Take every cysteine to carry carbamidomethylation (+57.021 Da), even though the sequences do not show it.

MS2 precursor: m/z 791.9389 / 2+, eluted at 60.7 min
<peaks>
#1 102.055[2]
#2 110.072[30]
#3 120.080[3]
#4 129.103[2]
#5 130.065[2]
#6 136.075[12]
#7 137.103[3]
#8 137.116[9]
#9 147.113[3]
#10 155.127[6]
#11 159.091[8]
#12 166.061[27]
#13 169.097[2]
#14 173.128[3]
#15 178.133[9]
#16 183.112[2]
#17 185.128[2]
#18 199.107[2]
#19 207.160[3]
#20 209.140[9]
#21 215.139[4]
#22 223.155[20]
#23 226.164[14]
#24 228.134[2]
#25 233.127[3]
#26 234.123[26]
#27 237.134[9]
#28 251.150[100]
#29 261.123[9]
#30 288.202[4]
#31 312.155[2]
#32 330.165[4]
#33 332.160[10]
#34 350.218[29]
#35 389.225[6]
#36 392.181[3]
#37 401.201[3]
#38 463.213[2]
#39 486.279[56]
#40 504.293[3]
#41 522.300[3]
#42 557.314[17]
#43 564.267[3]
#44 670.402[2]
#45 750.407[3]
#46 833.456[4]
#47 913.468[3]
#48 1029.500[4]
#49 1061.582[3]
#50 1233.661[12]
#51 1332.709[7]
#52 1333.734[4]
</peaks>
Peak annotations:
155.127 y1 +K[+8.0142]
226.164 y2 +A
389.225 y3 +Y
486.279 y4 +P
557.314 y5 +A
670.402 y6 +L
833.456 y7 +Y
1061.582 y9 +LD
1233.661 y11 +TA
1332.709 y12 +V
251.150 b2 +LH
350.218 b3 +V
522.300 b5 +TA
750.407 b7 +LD
913.468 b8 +Y
137.116 y1-H2O
209.140 y2-NH3
504.293 b5-H2O
223.155 a2
169.097 int(AP)
185.128 int(AL)
233.127 int(PY-CO)
237.134 int(HV)
261.123 int(PY)
332.160 int(APY)
392.181 int(LDY)
401.201 int(TALD)
110.072 imm. H
136.075 imm. Y
Likeliest peptide: LHVTALDYLAPYAK[+8.0142]
Estimated probability: 0.99
Theoretical neutral mass: 1581.8646 Da
Mass error: -0.9 ppm
Cleavages seen: 10 of 13
Observed mass: 1581.863 Da
Residues the ladder does not order: L1-H2, T4-A5, L6-D7

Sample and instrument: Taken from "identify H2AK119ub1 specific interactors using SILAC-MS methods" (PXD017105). Biological source: Homo sapiens. Sample details: strain: HEK293T; material: nuclear extract pull-down; extract: mononucleosome pull-down, in-gel digest; bait: H2AK119ub1 mononucleosome and unmodified H2A mononucleosome mixed. Digestion of the proteins employed trypsin. Instrument: Q Exactive; fragmentation: HCD.